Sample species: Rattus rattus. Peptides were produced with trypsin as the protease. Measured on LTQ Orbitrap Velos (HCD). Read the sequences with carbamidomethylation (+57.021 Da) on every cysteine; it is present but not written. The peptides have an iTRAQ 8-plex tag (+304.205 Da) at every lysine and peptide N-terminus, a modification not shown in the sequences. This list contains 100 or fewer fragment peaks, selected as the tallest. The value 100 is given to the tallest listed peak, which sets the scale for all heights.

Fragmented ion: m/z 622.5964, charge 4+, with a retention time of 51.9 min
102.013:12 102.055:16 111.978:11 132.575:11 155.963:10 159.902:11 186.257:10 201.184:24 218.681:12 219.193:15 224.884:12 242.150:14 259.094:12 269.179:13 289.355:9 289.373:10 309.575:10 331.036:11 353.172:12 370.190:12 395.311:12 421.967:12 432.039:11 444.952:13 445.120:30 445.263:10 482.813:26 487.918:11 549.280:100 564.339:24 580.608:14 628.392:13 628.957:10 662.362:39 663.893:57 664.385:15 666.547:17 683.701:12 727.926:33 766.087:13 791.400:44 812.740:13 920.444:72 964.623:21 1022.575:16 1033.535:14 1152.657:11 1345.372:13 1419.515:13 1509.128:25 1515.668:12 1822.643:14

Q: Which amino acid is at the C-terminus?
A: Lysine, K.

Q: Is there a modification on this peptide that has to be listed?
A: None to report.

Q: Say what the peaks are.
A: 102.055 (immonium E), 242.150 (int LQ), 259.094 (int EE), 482.813 (y5++), 549.280 (b2+), 564.339 (y6++), 662.362 (b3+), 663.893 (y8++), 664.385 (y8++ isotope), 727.926 (y9++), 791.400 (b4+), 920.444 (b5+), 964.623 (y5+), 1033.535 (b6+)

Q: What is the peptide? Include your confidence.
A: EDLEELQAQYPIRFK
Probability correct: 0.99

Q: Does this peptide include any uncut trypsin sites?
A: The count is 1, after R13.

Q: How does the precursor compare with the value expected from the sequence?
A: With a calculated m/z of 622.5980, the error comes to -2.6 ppm.